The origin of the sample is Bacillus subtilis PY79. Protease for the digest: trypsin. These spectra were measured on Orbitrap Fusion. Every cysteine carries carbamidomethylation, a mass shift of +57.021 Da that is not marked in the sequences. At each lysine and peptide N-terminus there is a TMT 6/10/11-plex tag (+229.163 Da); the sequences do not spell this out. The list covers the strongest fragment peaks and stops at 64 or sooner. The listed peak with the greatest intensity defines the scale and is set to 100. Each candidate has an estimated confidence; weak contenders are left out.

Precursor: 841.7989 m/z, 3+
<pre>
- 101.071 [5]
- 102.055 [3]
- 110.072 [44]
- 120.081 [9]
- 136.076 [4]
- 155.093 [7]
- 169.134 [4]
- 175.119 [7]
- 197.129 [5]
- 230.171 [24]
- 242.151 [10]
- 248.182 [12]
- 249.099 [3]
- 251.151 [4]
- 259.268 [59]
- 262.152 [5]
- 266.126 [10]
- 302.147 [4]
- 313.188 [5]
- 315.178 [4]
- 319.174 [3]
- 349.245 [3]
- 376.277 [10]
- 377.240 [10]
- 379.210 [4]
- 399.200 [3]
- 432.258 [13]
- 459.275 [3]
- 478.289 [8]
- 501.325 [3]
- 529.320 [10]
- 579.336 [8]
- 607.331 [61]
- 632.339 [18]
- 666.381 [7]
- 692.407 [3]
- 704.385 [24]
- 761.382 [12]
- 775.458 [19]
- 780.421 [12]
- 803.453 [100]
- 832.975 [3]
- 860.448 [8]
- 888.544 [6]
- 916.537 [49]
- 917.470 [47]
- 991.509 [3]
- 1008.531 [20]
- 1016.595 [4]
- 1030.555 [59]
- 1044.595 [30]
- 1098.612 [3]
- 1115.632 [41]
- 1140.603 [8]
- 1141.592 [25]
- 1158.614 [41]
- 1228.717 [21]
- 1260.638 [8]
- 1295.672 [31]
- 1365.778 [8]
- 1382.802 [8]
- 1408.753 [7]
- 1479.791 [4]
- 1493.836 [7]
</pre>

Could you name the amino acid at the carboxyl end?
Arginine, symbol R.

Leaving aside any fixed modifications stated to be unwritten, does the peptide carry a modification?
The answer is no.

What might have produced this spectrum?
FTEPVIQALHQLGVEAELSGR
Reliability: confident

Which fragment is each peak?
101.071 (Q immonium), 102.055 (E immonium), 110.072 (H immonium), 120.081 (F immonium), 169.134 (int(PV-CO)), 175.119 (y_1), 197.129 (int(PV)), 230.171 (whole tag), 242.151 (int(IQ)), 251.151 (int(LH)), 266.126 (int(HQ)), 302.147 (y_3-NH3), 313.188 (int(IQA)), 319.174 (y_3), 349.245 (a_1), 377.240 (b_1), 379.210 (int(LHQ)), 432.258 (y_4), 478.289 (b_2), 579.336 (a_3), 607.331 (b_3), 632.339 (y_6), 704.385 (b_4), 761.382 (y_7), 775.458 (a_5), 803.453 (b_5), 860.448 (y_8), 888.544 (a_6), 916.537 (b_6), 917.470 (y_9), 1016.595 (a_7), 1030.555 (y_10), 1044.595 (b_7), 1098.612 (b_8-NH3), 1115.632 (b_8), 1140.603 (y_11-H2O), 1141.592 (y_11-NH3), 1158.614 (y_11), 1228.717 (b_9), 1295.672 (y_12), 1365.778 (b_10), 1408.753 (y_13), 1479.791 (y_14), 1493.836 (b_11)